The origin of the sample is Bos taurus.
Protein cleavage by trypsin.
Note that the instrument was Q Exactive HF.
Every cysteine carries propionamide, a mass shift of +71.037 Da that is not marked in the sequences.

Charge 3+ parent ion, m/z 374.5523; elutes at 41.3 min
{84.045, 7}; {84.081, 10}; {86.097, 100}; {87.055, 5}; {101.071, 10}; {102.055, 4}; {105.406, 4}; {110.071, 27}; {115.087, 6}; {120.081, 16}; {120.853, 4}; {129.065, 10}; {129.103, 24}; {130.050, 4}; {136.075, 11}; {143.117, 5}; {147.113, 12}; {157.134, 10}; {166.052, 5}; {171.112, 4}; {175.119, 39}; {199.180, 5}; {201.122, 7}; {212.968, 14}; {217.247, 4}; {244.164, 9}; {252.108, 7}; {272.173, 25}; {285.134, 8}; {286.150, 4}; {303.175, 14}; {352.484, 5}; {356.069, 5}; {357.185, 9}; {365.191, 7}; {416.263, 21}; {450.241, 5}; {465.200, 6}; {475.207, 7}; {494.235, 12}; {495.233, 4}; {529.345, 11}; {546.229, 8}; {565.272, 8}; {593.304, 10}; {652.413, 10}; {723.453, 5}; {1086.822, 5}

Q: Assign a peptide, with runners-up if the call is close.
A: HNLEVLIQR
How sure: probable, 95%

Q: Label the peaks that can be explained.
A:
175.119 y1
303.175 y2
416.263 y3
529.345 y4
252.108 b2
365.191 b3
494.235 b4
593.304 b5
286.150 y2-NH3
84.045 imm(E-H2O)
86.097 imm(L/I)
87.055 imm(N)
101.071 imm(Q)
102.055 imm(E)
110.071 imm(H)

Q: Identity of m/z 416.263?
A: What appears at m/z 416.263 is y3, namely the last 3 residues (IQR), charge 1+.

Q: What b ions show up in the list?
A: b2, b3, b4 and b5.

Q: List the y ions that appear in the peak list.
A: y1, y2, y3 and y4.

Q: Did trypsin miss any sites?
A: Missed cleavages: none.